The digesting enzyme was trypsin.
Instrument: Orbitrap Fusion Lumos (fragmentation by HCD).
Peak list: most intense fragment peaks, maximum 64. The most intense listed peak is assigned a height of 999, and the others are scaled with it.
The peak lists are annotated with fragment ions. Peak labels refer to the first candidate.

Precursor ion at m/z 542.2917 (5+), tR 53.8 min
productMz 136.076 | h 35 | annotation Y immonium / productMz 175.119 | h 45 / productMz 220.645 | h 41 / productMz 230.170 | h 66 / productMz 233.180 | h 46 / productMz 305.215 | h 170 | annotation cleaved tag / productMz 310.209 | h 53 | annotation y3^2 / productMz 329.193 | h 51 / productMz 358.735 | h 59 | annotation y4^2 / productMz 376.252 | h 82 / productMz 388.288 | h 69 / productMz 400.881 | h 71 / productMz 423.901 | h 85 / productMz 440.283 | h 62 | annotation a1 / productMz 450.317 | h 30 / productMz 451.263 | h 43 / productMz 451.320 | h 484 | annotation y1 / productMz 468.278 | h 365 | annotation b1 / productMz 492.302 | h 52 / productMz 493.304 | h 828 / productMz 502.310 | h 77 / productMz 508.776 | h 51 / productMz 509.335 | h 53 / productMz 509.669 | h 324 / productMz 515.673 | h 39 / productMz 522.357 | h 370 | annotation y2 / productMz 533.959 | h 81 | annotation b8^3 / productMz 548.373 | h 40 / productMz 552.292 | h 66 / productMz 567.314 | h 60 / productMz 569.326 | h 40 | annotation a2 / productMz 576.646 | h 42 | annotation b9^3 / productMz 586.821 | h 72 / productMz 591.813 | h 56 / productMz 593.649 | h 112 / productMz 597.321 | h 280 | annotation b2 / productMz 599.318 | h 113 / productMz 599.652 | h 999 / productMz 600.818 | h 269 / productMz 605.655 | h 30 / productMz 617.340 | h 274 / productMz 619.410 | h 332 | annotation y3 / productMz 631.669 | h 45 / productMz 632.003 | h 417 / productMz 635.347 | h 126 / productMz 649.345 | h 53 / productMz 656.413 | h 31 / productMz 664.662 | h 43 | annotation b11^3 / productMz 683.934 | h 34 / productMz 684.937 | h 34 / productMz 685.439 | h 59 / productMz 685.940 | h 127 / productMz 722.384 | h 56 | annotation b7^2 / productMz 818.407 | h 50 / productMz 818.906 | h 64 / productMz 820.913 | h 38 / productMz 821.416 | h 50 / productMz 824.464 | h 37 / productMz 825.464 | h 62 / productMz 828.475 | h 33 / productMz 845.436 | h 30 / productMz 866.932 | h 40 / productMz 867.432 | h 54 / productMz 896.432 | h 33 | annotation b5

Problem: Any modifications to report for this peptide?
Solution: Yes, list a TMTpro tag on the N-terminus, a TMTpro tag on K6, phosphorylation on S10 and a TMTpro tag on K15.

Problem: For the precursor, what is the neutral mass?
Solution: A neutral mass of 2706.422 Da follows from (m/z − 1.00728) × 5.

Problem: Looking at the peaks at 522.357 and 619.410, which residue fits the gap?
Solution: Measured gap 97.053 versus residue mass 97.053: a match to proline (P).

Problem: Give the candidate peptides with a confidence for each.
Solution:
#1 [+304.2071]-YEPSDK[+304.2071]DRQS[+79.9663]PPPAK[+304.2071] [98%]